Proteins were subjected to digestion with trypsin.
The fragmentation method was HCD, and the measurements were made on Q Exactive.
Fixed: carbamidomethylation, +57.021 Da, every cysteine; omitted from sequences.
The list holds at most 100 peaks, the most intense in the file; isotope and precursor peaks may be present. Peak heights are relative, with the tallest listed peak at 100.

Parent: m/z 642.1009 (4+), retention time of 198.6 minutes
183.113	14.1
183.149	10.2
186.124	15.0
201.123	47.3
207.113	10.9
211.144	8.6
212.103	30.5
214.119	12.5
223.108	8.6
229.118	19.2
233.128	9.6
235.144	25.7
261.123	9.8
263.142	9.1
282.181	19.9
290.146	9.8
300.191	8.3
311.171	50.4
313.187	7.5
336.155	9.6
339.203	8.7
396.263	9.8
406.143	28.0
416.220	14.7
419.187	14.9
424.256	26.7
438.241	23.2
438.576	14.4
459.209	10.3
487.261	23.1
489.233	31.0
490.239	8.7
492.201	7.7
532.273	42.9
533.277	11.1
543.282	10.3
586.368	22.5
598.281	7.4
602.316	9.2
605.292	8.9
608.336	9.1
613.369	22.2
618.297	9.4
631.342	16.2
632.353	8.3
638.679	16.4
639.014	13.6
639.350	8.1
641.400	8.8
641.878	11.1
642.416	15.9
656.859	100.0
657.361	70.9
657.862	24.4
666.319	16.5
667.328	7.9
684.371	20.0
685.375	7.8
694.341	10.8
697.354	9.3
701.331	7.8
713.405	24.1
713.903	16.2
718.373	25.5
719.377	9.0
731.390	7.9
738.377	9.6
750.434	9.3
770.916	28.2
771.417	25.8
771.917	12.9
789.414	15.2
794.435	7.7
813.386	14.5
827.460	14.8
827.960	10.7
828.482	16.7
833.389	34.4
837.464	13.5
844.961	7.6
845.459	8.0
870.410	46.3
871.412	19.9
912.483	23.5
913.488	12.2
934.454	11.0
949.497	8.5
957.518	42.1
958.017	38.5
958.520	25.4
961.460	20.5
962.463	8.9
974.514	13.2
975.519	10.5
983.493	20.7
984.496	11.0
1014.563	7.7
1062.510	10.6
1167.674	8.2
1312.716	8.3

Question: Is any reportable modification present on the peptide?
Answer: No, none.

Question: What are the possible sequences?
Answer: EVPNVLPYLDLPLQHSHPEVLR
Certainty: 0.99

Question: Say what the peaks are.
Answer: 613.369 = y5, 750.434 = y6, 837.464 = y7, 974.514 = y8, 608.336 = y10 2+, 1312.716 = y11, 656.859 = y11 2+, 438.241 = y11 3+, 713.405 = y12 2+, 770.916 = y13 2+, 827.460 = y14 2+, 957.518 = y16 2+, 638.679 = y16 3+, 229.118 = b2, 912.483 = b8, 543.282 = y9-NH3 2+, 201.123 = a2, 311.171 = VPN internal, 339.203 = PLQ internal, 424.256 = PNVL internal, 459.209 = HSHP internal, 489.233 = PYLD internal, 602.316 = PYLDL internal, 684.371 = PNVLPY internal, 438.576 = y11 3+ iso1, 490.239 = PYLD internal iso1, 639.014 = y16 3+ iso1, 639.350 = y16 3+ iso2, 657.361 = y11 2+ iso1, 657.862 = y11 2+ iso2, 685.375 = PNVLPY internal iso1, 713.903 = y12 2+ iso1, 771.417 = y13 2+ iso1, 771.917 = y13 2+ iso2, 827.960 = y14 2+ iso1, 913.488 = b8 iso1, 958.017 = y16 2+ iso1, 958.520 = y16 2+ iso2, 975.519 = y8 iso1

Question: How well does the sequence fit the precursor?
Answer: The calculated value is m/z 642.1011, and the resulting error is -0.2 ppm.

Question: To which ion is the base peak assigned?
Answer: At m/z 656.859: y11 2+, corresponding to the last 11 residues (PLQHSHPEVLR), charge 2+.

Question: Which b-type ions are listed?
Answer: b2 and b8.

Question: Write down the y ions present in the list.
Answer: y5, y6, y7, y8, y10, y11, y12, y13, y14 and y16.